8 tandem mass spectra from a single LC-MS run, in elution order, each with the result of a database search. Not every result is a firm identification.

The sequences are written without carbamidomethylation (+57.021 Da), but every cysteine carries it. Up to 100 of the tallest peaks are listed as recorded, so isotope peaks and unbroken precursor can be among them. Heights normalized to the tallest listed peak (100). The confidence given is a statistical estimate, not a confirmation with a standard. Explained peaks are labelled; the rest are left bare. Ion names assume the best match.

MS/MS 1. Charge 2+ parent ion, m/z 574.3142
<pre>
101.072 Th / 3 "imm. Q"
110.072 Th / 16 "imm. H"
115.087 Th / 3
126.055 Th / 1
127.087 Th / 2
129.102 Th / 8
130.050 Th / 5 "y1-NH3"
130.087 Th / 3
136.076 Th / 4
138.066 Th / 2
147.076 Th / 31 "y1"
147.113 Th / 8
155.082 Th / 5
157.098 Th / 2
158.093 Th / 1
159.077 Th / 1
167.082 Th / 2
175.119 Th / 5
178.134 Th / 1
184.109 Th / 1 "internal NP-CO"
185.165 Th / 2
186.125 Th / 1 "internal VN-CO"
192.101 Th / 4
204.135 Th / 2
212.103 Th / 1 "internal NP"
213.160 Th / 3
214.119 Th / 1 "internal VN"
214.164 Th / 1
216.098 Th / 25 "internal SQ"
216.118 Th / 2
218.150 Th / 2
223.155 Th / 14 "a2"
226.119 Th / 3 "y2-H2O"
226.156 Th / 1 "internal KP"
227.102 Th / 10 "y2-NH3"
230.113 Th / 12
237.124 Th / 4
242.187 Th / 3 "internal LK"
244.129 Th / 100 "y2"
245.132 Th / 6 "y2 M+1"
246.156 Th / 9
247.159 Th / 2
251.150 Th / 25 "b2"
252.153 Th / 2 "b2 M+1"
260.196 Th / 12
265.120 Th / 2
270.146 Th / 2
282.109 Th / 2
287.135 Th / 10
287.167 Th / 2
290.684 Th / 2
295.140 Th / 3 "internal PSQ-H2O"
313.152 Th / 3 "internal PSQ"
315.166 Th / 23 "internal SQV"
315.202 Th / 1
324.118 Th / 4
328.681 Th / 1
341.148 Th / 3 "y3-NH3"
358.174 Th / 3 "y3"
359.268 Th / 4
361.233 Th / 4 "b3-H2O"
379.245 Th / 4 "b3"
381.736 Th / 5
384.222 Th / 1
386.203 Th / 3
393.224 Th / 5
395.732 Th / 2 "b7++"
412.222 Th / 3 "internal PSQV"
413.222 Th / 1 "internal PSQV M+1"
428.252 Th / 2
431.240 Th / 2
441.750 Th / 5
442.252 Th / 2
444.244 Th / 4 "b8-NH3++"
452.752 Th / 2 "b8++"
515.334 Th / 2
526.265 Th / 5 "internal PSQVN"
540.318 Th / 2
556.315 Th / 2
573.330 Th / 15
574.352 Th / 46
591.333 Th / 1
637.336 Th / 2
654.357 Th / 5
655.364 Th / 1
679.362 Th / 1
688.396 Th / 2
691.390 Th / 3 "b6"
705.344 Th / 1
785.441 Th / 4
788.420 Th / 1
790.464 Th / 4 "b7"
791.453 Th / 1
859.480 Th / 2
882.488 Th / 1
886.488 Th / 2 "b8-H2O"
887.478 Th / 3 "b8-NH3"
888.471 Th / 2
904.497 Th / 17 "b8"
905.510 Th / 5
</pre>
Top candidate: HLKPSQVNPQ
Estimated probability: 0.99
Modified residues: none
Monoisotopic mass: 1146.6146 Da
Order taken from the database: H1-L2, P4-Q6

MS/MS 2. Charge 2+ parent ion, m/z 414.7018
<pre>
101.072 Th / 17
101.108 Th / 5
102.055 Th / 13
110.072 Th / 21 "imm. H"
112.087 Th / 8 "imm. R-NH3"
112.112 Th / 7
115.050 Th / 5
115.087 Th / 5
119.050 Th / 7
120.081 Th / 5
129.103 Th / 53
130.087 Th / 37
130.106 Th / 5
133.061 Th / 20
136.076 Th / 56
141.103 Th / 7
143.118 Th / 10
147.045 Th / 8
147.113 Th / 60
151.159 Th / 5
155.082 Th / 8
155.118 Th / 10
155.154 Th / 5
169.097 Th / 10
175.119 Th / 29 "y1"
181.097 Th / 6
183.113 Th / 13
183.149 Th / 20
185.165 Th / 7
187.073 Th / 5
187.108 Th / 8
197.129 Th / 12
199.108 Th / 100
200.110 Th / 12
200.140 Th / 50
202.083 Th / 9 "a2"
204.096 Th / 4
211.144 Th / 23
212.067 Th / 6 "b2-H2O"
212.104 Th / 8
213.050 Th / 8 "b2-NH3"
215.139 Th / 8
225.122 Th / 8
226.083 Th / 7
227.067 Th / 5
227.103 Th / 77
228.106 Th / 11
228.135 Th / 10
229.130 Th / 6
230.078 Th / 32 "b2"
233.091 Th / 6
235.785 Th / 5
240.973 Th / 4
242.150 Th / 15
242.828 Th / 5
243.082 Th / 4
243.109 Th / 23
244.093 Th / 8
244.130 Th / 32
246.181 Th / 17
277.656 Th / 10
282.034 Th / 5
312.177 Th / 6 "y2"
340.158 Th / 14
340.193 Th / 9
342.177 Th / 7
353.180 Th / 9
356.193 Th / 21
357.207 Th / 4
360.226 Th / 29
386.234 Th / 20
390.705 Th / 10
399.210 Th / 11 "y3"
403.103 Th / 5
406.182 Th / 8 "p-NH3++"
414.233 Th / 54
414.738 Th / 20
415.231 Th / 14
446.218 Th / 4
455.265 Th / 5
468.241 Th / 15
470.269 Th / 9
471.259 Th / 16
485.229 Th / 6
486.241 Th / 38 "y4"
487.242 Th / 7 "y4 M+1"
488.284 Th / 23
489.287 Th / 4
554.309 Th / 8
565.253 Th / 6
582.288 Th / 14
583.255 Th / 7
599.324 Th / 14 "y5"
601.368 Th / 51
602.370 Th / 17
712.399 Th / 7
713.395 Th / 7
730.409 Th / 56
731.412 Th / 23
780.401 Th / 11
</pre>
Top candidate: DNISSHR
Estimated probability: 0.80
Also possible: another sequence or form - 0.20

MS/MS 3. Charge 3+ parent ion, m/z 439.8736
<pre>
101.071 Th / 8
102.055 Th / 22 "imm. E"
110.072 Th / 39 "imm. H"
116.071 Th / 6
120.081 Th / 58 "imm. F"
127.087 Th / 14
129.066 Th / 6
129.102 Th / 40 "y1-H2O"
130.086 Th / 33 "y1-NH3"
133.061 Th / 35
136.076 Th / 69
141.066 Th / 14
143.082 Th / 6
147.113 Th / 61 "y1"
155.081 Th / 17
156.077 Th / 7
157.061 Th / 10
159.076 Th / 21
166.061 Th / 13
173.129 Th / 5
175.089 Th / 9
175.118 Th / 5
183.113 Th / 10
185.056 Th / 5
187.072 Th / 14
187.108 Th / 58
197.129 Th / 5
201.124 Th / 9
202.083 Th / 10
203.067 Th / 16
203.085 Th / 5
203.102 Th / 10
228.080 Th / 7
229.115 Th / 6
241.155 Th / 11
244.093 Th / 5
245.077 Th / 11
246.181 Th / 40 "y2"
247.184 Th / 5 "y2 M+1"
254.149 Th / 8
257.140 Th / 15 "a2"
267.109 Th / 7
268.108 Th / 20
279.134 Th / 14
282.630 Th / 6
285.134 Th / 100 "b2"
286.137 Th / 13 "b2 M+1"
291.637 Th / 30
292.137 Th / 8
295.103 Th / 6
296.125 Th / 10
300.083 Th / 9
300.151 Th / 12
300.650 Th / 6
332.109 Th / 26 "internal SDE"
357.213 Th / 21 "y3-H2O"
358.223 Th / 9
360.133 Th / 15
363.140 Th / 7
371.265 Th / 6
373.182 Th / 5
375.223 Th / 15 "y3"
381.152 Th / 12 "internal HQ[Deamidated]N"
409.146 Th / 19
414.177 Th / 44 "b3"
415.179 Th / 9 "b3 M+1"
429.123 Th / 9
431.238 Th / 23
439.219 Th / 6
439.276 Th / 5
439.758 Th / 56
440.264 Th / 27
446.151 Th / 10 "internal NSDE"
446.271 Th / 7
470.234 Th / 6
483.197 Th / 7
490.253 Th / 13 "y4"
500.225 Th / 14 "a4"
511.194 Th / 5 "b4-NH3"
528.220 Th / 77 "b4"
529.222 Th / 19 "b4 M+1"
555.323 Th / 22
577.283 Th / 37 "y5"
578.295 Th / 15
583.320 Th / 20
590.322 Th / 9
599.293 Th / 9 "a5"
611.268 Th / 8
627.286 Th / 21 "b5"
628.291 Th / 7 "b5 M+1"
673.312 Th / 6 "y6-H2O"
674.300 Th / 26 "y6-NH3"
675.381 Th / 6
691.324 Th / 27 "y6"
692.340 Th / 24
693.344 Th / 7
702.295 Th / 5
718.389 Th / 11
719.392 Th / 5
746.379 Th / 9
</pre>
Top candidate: FHQ[Deamidated]NVNSDEVK
Estimated probability: 0.85
Also possible: FHQN[Deamidated]VNSDEVK - 0.15
Modified residues: deamidation on Q3
Monoisotopic mass: 1316.5997 Da
Order taken from the database: F1-H2

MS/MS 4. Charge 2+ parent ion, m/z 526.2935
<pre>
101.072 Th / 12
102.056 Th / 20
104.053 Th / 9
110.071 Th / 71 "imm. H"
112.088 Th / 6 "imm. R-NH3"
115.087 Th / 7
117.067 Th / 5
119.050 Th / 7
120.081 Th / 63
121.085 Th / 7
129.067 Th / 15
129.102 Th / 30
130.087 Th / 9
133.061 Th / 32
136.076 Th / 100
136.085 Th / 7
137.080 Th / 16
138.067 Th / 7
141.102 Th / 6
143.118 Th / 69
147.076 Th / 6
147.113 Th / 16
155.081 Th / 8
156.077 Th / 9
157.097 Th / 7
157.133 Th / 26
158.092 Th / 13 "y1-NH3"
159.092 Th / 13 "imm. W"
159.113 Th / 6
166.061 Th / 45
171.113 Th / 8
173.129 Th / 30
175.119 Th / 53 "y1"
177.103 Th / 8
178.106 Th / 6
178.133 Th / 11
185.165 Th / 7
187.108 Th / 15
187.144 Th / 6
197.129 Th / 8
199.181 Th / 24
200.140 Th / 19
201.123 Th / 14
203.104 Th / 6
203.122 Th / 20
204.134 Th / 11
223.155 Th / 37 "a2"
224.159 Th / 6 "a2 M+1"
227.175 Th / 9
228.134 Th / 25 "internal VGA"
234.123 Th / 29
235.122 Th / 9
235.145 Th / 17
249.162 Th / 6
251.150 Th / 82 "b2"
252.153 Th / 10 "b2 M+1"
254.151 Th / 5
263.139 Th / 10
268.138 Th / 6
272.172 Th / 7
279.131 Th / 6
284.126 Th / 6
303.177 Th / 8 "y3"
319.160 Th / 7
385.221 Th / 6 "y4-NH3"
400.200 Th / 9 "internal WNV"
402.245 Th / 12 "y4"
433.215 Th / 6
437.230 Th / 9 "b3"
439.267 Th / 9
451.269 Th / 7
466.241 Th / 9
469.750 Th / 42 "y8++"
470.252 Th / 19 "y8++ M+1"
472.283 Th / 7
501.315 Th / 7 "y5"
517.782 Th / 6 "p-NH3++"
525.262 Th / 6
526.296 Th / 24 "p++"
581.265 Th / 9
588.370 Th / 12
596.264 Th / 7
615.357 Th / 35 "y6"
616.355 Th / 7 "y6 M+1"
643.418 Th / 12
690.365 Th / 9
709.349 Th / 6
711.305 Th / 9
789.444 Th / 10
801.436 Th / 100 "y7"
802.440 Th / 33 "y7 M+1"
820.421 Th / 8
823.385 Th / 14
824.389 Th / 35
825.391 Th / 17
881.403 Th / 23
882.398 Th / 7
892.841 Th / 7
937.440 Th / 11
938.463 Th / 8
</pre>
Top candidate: LHWNVVGAR
Estimated probability: 0.99
Modified residues: none
Monoisotopic mass: 1050.5723 Da
Order taken from the database: G7-A8

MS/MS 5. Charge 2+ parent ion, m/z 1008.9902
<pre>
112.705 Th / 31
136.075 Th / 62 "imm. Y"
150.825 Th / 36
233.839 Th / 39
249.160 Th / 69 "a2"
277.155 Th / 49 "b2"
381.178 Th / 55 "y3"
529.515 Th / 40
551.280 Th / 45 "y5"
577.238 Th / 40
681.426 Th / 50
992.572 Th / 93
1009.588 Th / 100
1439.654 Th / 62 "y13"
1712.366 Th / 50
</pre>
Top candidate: IYTTVTNNTICGQAVSM[Oxidation]K
Estimated probability: 0.60
Also possible: another sequence or form - 0.40

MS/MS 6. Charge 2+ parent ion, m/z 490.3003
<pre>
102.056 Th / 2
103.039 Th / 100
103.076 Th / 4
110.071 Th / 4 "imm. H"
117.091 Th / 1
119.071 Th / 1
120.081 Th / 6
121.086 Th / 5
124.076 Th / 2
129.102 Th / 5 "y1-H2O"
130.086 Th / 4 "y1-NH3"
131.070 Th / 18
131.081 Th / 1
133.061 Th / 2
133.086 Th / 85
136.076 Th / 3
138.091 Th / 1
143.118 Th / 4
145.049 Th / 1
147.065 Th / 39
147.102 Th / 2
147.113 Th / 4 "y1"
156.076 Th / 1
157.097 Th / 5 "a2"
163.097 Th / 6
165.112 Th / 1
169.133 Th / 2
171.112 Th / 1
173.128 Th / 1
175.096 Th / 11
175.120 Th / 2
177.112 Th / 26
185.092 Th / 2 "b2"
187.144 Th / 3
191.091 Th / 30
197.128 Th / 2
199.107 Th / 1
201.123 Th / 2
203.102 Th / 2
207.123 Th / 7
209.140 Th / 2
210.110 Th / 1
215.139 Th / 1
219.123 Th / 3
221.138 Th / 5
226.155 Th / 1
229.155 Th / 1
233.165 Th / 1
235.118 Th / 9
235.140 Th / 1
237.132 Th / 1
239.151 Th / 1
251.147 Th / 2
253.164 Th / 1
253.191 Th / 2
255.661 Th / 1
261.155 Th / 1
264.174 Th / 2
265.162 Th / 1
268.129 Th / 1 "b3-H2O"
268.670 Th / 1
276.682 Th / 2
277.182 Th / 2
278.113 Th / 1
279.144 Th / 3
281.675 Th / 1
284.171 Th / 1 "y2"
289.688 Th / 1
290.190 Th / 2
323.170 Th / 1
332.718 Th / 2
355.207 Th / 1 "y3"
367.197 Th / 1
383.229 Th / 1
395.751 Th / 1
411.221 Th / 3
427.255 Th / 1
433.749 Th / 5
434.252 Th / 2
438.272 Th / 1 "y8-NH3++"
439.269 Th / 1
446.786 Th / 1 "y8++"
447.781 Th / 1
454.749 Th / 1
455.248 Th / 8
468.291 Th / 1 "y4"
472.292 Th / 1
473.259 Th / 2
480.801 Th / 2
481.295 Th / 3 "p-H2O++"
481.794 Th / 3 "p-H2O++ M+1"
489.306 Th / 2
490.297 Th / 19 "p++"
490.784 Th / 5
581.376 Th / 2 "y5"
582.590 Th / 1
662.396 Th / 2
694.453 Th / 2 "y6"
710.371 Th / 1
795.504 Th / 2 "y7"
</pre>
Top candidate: SPTILIAHK
Estimated probability: 0.90
Modified residues: none
Monoisotopic mass: 978.5862 Da
Order taken from the database: none

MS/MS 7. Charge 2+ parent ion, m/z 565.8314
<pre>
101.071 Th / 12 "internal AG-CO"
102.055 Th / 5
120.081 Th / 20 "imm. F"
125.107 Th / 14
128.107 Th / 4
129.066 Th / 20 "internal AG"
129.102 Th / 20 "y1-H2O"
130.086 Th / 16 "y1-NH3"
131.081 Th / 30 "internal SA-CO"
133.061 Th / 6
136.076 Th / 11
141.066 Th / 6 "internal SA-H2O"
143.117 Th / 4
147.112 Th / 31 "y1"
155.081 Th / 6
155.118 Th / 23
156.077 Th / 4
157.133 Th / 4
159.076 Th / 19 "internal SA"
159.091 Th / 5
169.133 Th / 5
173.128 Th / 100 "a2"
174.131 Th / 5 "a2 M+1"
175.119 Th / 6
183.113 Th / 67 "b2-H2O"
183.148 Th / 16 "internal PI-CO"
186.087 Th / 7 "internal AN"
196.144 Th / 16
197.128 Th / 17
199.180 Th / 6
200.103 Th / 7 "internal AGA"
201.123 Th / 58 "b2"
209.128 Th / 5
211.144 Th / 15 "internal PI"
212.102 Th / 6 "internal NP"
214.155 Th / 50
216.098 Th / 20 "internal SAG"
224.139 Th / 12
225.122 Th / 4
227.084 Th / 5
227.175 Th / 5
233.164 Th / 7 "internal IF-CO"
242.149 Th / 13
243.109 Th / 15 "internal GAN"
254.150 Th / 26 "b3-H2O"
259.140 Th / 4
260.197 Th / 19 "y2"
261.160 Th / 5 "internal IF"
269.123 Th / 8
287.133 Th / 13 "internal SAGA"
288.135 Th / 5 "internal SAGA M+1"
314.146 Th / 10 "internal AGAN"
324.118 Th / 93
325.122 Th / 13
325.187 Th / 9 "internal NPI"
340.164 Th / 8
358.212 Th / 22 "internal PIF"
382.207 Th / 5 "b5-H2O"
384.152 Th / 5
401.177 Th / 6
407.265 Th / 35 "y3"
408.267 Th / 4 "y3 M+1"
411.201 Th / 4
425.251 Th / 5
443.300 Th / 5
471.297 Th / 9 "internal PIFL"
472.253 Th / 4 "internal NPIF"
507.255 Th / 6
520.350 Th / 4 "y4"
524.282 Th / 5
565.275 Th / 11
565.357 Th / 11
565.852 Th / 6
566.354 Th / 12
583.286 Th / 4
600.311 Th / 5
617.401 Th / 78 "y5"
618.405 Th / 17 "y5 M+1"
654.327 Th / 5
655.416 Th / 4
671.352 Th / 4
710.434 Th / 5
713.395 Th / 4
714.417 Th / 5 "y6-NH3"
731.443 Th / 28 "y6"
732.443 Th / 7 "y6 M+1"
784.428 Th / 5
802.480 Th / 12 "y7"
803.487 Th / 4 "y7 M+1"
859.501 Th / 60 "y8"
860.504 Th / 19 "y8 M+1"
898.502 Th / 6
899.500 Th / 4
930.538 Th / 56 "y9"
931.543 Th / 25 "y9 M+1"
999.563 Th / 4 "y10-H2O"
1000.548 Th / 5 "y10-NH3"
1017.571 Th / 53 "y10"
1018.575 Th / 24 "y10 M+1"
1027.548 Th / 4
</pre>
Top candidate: LSAGANPIFLK
Estimated probability: 0.99
Modified residues: none
Monoisotopic mass: 1129.6495 Da
Order taken from the database: none

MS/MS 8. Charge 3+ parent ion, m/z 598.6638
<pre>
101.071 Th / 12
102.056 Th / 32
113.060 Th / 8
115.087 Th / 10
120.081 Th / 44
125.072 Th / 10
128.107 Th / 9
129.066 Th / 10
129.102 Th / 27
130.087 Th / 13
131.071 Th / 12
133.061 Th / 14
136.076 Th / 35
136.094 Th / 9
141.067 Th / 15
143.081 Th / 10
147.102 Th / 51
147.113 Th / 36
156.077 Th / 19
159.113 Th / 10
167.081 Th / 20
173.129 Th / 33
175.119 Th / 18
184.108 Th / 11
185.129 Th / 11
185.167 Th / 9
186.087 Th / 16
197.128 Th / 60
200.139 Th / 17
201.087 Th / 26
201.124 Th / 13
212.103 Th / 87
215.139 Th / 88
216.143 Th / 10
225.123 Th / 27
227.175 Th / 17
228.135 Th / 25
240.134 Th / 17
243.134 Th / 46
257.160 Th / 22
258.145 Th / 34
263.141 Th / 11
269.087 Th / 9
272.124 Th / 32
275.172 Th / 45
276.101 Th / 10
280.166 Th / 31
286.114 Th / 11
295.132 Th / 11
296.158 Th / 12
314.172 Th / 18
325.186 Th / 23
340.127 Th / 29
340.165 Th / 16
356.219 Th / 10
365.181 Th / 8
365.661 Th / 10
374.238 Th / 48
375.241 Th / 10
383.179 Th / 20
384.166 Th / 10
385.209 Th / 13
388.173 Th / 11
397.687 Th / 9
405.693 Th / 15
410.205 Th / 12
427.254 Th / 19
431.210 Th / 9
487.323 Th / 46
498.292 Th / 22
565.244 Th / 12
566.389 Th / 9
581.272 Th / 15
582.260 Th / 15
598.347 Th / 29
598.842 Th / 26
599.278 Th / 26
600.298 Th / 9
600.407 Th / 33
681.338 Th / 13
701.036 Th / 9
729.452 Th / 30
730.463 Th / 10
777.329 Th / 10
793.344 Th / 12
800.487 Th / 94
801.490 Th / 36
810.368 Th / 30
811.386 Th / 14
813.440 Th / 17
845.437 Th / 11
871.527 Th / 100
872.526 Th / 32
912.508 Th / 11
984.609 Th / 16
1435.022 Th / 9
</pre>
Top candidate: no confident match

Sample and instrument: The digest was prepared with trypsin. Data were collected with HCD fragmentation on Q Exactive HF.